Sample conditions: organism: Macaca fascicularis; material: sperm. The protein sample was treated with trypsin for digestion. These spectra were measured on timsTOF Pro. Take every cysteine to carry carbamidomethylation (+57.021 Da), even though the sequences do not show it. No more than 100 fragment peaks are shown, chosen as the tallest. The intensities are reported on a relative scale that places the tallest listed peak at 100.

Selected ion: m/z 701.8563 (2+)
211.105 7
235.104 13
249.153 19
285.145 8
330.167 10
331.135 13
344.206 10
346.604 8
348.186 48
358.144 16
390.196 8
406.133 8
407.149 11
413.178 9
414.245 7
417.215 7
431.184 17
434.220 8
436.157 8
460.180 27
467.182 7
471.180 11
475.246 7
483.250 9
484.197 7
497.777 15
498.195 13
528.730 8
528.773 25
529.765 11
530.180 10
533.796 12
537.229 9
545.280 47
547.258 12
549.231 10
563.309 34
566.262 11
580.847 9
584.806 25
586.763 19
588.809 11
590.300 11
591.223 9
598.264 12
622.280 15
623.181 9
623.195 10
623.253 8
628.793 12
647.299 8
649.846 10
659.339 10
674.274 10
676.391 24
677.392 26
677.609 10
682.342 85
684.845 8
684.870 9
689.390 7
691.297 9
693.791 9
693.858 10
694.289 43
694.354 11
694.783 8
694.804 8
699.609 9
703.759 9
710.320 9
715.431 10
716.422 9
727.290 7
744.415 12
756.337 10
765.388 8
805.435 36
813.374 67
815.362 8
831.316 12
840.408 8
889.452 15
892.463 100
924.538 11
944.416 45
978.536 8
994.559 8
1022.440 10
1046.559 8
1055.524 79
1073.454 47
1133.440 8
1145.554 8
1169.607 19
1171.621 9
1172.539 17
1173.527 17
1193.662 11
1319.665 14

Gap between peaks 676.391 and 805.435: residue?
The peaks are 129.044 apart, matching glutamate (E) with residue mass 129.043.

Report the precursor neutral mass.
From (m/z − 1.00728) × 2 we get 1401.698 Da.

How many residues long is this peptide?
12 amino acid residues.

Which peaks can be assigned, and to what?
235.104 b2 | 348.186 b3 | 563.309 y5 | 584.806 y10^2+ | 676.391 y6 | 805.435 y7 | 840.408 b7 | 892.463 y8 | 1055.524 y9

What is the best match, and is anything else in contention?
* SFLYSELSNKSK (prob. 99%)

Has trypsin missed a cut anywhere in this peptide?
The sequence shows 1: after K10.

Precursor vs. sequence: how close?
The calculated value is m/z 701.8643, and the resulting error is -11.4 ppm.

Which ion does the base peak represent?
m/z 892.463 = y8; the last 8 residues (SELSNKSK), charge 1+.

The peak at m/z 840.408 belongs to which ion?
Peak at m/z 840.408, assigned b7: the first 7 residues (SFLYSEL), charge 1+.